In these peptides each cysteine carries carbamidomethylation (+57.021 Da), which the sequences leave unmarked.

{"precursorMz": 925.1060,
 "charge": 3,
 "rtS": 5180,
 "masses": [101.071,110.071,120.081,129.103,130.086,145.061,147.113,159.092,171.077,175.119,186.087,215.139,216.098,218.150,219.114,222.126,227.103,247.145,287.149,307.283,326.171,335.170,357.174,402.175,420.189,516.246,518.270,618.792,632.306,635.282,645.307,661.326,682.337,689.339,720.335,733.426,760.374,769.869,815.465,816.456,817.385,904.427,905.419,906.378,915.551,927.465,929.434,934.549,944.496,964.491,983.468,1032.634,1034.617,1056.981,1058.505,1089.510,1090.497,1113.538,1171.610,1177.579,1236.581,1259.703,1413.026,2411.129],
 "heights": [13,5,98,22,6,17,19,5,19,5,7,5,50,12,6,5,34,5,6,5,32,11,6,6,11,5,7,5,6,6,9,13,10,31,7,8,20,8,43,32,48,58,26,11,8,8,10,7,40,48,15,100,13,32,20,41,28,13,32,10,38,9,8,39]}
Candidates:
1) SGAFGQIFRPDN(deam)FVFGQSGAGNNWAK [90%]
Modifications: deamidation on N12
Monoisotopic mass: 2772.3045 Da
Precursor mass error: -3.0 ppm
Intensity explained: 57%
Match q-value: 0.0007
Stretches of unproven order: S1-G2, P10-V14, G16-Q17, N23-W24
Fragment annotation:
y1 147.113
y2 218.150
y4 518.270
y5 632.306
y6 689.339
y7 760.374
y8 817.385
y9 904.427
y11 1089.510
y12 1236.581
y12^2 618.792
y17^2 905.419
y18^2 983.468
y19^2 1056.981
y20^2 1113.538
y21^2 1177.579
y22 2411.129
b2 145.061
b3 216.098
b5 420.189
b7 661.326
b9 964.491
y1-H2O 129.103
y1-NH3 130.086
b5-H2O 402.175
internal GQ 186.087
internal AF 219.114
internal FV 247.145
imm(Q) 101.071
imm(F) 120.081
imm(W) 159.092

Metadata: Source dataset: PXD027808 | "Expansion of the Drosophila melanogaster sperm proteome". The origin of the sample is Drosophila melanogaster. Sample details: strain: w1118; material: sperm from seminal vesicles; time: 7 days old; medium: cornmeal medium. Peptides were produced with trypsin as the protease. Which instrument? Q Exactive.